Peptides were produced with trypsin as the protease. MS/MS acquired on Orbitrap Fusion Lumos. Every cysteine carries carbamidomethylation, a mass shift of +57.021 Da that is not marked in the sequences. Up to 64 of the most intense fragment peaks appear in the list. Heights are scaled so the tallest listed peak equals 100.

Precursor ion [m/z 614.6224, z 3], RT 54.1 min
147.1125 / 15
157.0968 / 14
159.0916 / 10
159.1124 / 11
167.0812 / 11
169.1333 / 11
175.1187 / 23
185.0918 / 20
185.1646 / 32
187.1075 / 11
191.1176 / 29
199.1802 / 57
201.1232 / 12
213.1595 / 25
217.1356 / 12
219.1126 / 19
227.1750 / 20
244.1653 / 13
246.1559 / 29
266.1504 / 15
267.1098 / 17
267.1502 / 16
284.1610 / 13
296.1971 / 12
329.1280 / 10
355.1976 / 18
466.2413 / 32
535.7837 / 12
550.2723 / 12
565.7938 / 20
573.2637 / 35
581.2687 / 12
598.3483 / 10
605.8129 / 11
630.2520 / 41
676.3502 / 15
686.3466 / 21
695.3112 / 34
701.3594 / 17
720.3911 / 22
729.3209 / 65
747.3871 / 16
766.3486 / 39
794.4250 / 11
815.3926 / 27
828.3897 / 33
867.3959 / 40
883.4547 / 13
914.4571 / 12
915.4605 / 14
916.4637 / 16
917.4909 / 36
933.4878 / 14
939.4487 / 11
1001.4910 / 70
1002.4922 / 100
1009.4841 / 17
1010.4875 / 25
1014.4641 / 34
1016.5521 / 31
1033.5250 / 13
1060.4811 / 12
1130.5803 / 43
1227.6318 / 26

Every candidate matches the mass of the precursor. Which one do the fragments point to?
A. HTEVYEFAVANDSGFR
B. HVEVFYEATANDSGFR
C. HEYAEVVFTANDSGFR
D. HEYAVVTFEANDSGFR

C, which is HEYAEVVFTANDSGFR. Ion matches (b and y): 5 for A, 6 for B, 11 for C and 6 for D.

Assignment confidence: 99%
Fragment annotation:
mz,ion
175.12,y1
267.11,b2
466.24,y4
581.27,y5
630.25,b5
695.31,y6
729.32,b6
766.35,y7
828.39,b7
867.40,y8
1014.46,y9